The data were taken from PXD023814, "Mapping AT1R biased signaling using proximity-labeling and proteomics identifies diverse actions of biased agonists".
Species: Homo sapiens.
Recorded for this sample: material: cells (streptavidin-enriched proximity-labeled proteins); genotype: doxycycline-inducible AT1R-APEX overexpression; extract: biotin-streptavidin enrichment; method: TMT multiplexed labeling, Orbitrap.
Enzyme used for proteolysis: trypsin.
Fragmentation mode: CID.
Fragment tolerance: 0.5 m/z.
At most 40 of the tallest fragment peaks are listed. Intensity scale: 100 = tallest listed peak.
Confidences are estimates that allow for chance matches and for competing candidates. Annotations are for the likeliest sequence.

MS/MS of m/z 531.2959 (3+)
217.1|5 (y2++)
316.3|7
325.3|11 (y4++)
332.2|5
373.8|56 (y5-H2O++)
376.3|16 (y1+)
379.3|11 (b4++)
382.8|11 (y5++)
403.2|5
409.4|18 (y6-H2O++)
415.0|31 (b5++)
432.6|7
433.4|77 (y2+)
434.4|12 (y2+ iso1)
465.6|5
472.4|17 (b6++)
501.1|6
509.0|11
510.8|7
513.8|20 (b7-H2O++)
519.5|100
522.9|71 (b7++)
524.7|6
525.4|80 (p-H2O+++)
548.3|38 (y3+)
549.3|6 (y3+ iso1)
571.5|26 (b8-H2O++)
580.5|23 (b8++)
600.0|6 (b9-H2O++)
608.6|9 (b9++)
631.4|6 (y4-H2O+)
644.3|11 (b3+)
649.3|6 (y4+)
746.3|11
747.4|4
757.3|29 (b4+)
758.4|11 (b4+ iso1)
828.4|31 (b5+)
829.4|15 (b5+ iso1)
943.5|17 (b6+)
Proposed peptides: {"[+229.1629]-IWDLADTDGK[+229.1629]": "99%"}
Formula: C66[13C]8H116N14[15N]2O22; Mass error: -0.0 ppm; Explained intensity: 79%; Backbone bonds with an ion: 7 of 9; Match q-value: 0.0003; Protein match: Epidermal growth factor receptor substrate 15 (EPS15, P42566); Location: 56-65; Order taken from the database: I1-D3